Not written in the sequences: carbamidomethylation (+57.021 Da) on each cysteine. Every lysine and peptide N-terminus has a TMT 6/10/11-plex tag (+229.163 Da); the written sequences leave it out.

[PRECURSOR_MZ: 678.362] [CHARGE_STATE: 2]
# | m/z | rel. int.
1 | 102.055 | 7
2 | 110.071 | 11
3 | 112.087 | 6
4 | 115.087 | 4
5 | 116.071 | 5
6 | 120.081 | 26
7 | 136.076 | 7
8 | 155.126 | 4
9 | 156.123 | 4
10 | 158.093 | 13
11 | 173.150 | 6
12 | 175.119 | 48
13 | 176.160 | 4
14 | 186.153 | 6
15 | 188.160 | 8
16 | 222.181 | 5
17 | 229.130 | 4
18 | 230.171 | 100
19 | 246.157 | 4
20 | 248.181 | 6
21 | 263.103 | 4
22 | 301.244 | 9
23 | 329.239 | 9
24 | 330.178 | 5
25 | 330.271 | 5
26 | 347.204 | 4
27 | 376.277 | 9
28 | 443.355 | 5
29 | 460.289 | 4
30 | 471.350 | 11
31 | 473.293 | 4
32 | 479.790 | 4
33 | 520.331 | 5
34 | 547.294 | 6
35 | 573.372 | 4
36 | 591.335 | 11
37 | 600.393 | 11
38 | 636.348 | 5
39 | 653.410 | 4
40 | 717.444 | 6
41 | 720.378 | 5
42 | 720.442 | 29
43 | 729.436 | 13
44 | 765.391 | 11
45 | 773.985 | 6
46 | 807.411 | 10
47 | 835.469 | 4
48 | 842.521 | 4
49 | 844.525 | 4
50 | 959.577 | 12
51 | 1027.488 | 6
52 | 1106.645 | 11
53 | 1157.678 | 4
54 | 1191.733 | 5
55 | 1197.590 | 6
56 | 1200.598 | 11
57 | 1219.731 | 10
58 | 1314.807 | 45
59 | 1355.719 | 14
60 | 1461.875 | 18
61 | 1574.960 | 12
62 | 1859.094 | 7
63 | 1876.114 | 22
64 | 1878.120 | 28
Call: VFDESLNFR [0.99]
PTMs: only the fixed ones
Formula: C59[13C]4H95N14[15N]O18
Calculated monoisotopic mass: 1354.7084 Da
Bond coverage: 5 of 8
From protein: Centrosomal protein of 170 kDa (CEP170, Q5SW79)
Residues: 1358-1366
Observed mass: 1354.709 Da
Residues the ladder does not order: F2-D3, L6-F8
Interpreted peaks:
mz,ion
230.171,tag ion
175.119,y1
120.081,imm F
1355.719,prec
158.093,y1-NH3
765.391,y6
591.335,b3
807.411,b5
329.239,b1
301.244,a1
102.055,imm E
1027.488,y8
112.087,imm R-NH3
720.378,b4
636.348,y5

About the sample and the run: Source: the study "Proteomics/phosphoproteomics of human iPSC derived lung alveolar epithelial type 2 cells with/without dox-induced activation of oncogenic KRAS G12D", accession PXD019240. This one is from Homo sapiens. The proteins had been digested by trypsin. Instrument used: Q Exactive HF-X. Fragment peaks have been charge-reduced to 1+ wherever their charge could be determined.